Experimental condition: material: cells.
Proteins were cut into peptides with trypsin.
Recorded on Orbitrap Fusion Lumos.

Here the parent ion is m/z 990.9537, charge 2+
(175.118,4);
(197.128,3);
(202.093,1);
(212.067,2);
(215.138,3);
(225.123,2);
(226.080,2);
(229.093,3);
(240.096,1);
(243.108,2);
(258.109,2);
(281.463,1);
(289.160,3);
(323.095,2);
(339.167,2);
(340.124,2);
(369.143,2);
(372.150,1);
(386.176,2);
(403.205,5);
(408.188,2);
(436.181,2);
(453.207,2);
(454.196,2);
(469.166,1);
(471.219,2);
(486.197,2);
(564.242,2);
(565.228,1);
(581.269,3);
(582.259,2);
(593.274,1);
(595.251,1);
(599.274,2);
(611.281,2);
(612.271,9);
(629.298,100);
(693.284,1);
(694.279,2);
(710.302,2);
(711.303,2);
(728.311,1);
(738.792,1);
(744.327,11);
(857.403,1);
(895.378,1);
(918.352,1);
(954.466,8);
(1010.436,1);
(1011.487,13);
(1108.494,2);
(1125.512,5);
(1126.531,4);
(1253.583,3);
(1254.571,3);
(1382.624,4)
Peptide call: ELNNQEQNGPIDPENNR - 0.99
Theoretical neutral mass: 1979.8933 Da
Precursor error: -0.2 ppm
Matched intensity: 84%
Backbone bonds with an ion: 12 of 16
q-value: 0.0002
Residues the ladder does not order: E1-N4, P13-E14
Peak annotations: 175.118 is y1, 215.138 is a2, 225.123 is b2-H2O, 229.093 is NN internal, 240.096 is QE-H2O internal, 243.108 is NQ internal, 258.109 is QE internal, 289.160 is y2, 339.167 is b3-H2O, 372.150 is NQE internal, 386.176 is y3-NH3, 403.205 is y3, 453.207 is b4-H2O, 454.196 is b4-NH3, 471.219 is b4, 581.269 is b5-H2O, 582.259 is b5-NH3, 599.274 is b5, 611.281 is y5-H2O, 612.271 is y5-NH3, 629.298 is y5, 710.302 is b6-H2O, 711.303 is b6-NH3, 728.311 is b6, 744.327 is y6, 857.403 is y7, 954.466 is y8, 1010.436 is b9-NH3, 1011.487 is y9, 1108.494 is y10-NH3, 1125.512 is y10, 1253.583 is y11, 1382.624 is y12